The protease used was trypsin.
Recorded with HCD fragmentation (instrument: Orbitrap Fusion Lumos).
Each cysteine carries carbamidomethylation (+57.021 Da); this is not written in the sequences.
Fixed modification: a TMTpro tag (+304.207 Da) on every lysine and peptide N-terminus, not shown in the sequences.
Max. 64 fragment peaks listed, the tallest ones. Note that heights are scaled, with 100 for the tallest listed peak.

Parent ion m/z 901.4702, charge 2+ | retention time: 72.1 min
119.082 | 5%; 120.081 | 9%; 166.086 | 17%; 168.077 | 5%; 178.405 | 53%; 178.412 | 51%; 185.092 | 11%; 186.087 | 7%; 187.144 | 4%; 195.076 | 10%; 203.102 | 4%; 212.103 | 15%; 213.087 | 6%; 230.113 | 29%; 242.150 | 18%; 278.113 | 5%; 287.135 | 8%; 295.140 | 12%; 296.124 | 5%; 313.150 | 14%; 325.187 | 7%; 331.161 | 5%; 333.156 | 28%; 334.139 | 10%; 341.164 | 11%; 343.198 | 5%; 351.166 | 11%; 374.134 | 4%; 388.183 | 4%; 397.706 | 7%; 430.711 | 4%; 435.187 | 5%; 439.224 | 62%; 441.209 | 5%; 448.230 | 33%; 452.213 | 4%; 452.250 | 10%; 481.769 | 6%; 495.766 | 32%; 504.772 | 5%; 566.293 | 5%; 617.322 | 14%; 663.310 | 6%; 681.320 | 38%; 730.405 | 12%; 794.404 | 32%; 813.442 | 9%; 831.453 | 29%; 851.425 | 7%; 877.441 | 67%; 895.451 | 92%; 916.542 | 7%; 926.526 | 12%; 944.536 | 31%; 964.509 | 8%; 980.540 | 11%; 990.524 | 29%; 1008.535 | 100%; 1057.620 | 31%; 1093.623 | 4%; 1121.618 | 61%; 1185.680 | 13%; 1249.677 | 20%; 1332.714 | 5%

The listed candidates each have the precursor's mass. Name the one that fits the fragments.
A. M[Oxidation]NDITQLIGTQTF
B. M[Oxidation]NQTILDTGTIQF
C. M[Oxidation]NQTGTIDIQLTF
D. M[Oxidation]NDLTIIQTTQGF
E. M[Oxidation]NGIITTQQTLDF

D - M[Oxidation]NDLTIIQTTQGF.

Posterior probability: 0.99
Fragment ions: 166.086 = y1 | 351.166 = y3 | 452.213 = y4 | 452.250 = b1 | 566.293 = b2 | 681.320 = b3 | 794.404 = b4 | 895.451 = b5 | 1008.535 = b6 | 1121.618 = b7 | 1249.677 = b8 | 333.156 = y3-H2O | 334.139 = y3-NH3 | 435.187 = y4-NH3 | 617.322 = b3-CH4SO | 663.310 = b3-H2O | 730.405 = b4-CH4SO | 831.453 = b5-CH4SO | 877.441 = b5-H2O | 944.536 = b6-CH4SO | 990.524 = b6-H2O | 1057.620 = b7-CH4SO | 1185.680 = b8-CH4SO | 1332.714 = b9-H2O | 980.540 = a6 | 1093.623 = a7 | 185.092 = TT-H2O internal | 186.087 = QG internal | 203.102 = TT internal | 212.103 = QT-H2O internal | 230.113 = QT internal | 242.150 = IQ internal | 287.135 = TQG internal | 313.150 = QTT-H2O internal | 325.187 = IQT-H2O internal | 331.161 = QTT internal | 343.198 = IQT internal | 388.183 = TTQG internal | 120.081 = immonium F